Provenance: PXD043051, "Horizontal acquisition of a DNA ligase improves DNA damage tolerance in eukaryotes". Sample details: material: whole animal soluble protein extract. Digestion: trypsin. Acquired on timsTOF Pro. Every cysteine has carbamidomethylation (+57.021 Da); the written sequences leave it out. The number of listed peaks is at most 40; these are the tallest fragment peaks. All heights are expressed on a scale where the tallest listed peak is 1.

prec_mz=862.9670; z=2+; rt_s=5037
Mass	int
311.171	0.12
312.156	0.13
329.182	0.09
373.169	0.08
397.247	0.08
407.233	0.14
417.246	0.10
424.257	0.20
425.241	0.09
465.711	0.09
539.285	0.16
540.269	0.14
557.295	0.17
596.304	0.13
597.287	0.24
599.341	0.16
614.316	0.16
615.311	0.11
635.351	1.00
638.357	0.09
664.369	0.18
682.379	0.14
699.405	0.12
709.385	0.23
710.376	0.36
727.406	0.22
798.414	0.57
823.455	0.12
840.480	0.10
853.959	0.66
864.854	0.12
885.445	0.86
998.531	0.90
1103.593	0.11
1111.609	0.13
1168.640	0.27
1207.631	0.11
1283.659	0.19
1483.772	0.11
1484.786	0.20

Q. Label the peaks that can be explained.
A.
635.351: y5
798.414: y6
885.445: y7
998.531: y8
1111.609: y9
1168.640: y10
1283.659: y11
1483.772: y13
329.182: b3
557.295: b5
614.316: b6
727.406: b7
840.480: b8
311.171: b3-H2O
312.156: b3-NH3
424.257: b4-H2O
425.241: b4-NH3
539.285: b5-H2O
540.269: b5-NH3
596.304: b6-H2O
597.287: b6-NH3
709.385: b7-H2O
710.376: b7-NH3
823.455: b8-NH3
699.405: a7
853.959: parent-H2O++
373.169: int SIDG

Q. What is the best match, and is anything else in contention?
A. QLSIDGIISYPYSLR (confidence 99%)

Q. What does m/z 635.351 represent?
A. Peak m/z 635.351 -> y5: the last 5 residues (PYSLR), charge 1+.

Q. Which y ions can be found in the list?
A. y5, y6, y7, y8, y9, y10, y11 and y13.

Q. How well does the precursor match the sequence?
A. The m/z should be 862.9645 in theory, so the error is +2.9 ppm.